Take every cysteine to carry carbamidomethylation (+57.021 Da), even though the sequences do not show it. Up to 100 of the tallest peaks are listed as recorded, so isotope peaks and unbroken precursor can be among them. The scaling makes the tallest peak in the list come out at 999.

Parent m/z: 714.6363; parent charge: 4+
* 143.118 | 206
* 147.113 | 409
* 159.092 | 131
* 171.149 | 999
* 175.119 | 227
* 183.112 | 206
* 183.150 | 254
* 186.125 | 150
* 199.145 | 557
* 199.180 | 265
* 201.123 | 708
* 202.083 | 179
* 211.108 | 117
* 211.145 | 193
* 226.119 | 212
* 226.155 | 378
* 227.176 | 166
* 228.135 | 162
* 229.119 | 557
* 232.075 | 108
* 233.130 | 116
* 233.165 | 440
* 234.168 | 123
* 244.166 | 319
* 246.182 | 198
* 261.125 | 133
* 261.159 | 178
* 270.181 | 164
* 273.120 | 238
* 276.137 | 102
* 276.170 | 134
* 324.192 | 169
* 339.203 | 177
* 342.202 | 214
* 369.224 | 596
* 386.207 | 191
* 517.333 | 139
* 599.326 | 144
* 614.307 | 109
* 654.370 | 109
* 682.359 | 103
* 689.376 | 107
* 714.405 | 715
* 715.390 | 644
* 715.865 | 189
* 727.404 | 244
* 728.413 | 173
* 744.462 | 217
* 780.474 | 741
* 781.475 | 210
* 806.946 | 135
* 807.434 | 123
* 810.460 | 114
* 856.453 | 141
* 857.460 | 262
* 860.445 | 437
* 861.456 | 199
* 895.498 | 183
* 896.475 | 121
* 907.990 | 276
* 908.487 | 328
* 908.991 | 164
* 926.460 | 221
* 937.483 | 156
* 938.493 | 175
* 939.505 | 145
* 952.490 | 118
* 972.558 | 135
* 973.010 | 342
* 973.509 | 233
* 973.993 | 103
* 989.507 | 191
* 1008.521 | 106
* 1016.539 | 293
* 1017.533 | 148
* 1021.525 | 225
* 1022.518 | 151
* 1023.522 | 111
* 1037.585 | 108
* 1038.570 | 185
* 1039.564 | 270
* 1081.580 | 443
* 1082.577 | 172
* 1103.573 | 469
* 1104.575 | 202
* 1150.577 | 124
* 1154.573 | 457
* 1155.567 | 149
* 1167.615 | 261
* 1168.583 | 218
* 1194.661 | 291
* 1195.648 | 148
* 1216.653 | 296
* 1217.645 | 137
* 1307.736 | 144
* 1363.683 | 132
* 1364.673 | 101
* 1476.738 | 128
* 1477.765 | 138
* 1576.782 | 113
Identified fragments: 147.113 is y1 | 689.376 is y6 | 860.445 is y8 | 1016.539 is y10 | 1103.573 is y11 | 1216.653 is y12 | 1363.683 is y13 | 682.359 is y13²⁺ | 907.990 is y17²⁺ | 1008.521 is y19²⁺ | 229.119 is b2 | 342.202 is b3 | 727.404 is b8 | 211.108 is b2-H2O | 324.192 is b3-H2O | 937.483 is b10-NH3 | 201.123 is a2 | 202.083 is SGG internal | 273.120 is SGGA internal | 339.203 is PQL internal | 599.326 is PQLLM[Oxidation] internal | 728.413 is b8 13C | 861.456 is y8 13C | 908.487 is y17²⁺ 13C | 908.991 is y17²⁺ 13C2 | 938.493 is b10-NH3 13C | 1104.575 is y11 13C | 1217.645 is y12 13C
ID: EVILSGGAINSPQLLM[Oxidation]LSGVGNADDLKK
How sure: high
Lower-ranked matches: none
Modifications: oxidation on M16 | Molecular formula: C123H211N33O42S | Matched intensity: 29% | Bond coverage: 12 of 27 | Measured neutral mass: 2854.516 Da
Probable co-eluting peptide: VVACTSAFLLWDPSKVPPR [z=3] - 175.119 is y1 | 199.145 is b2 | 270.181 is b3 | 369.224 is y3 | 780.474 is y7 | 895.498 is y8 | 1081.580 is y9 | 1194.661 is y10

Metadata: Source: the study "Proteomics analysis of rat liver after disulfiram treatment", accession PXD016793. Source species: Rattus norvegicus. The sample: strain: Sprague-Dawley; material: liver; treatment: disulfiram; dose: 100 mg/kg body weight; medium: standard diet; time: 12 weeks. The proteins were cleaved with trypsin. Instrument and fragmentation method: Q Exactive, HCD.